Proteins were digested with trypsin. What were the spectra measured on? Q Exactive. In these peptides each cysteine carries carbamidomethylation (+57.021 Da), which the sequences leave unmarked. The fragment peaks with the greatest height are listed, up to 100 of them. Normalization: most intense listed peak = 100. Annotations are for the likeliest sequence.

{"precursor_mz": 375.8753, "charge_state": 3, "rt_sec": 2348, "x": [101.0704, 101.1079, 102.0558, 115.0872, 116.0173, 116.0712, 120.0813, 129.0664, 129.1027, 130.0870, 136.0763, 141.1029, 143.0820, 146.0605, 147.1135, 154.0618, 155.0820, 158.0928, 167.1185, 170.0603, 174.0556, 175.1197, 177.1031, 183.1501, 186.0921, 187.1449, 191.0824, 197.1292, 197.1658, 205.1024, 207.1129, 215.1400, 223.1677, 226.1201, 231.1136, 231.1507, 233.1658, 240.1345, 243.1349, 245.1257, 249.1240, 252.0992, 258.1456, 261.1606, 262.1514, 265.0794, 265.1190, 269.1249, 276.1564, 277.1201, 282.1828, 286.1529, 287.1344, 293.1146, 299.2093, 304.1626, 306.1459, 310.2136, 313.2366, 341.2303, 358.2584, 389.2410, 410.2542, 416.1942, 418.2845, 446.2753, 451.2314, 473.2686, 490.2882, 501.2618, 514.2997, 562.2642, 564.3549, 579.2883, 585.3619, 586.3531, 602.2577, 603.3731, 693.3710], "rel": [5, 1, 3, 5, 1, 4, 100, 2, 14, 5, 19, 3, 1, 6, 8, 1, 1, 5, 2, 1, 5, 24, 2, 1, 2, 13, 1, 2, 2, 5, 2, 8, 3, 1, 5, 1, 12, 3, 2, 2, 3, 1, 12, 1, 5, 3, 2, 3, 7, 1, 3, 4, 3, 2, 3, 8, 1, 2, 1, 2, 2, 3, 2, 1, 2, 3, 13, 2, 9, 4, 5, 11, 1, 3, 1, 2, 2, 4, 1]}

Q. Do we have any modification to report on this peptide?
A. No modifications to list.

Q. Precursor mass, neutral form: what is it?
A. Multiplying (m/z − 1.00728) by 3 gives a neutral mass of 1124.604 Da.

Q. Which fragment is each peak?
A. {"imm. Q": 101.0704, "a1": 101.1079, "imm. E": 102.0558, "imm. F": 120.0813, "b3-H2O(2+)": 141.1029, "y1-NH3": 158.0928, "y1": 175.1197, "y3(2+)": 226.1201, "internal FT-H2O": 231.1136, "internal FT": 249.1240, "internal FE": 277.1201, "b3-NH3": 282.1828, "y2-H2O": 286.1529, "y2-NH3": 287.1344, "b3": 299.2093, "y2": 304.1626, "internal GFT": 306.1459, "a4": 418.2845, "b4": 446.2753, "y3": 451.2314, "y4-NH3": 562.2642, "y4": 579.2883}

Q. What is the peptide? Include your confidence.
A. KLGFTQFER
Assignment confidence: 99%
Close rivals: none in contention

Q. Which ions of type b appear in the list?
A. b3 and b4.

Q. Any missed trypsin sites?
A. Count: 1. Location: after K1.

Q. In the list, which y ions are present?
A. y1, y2, y3 and y4.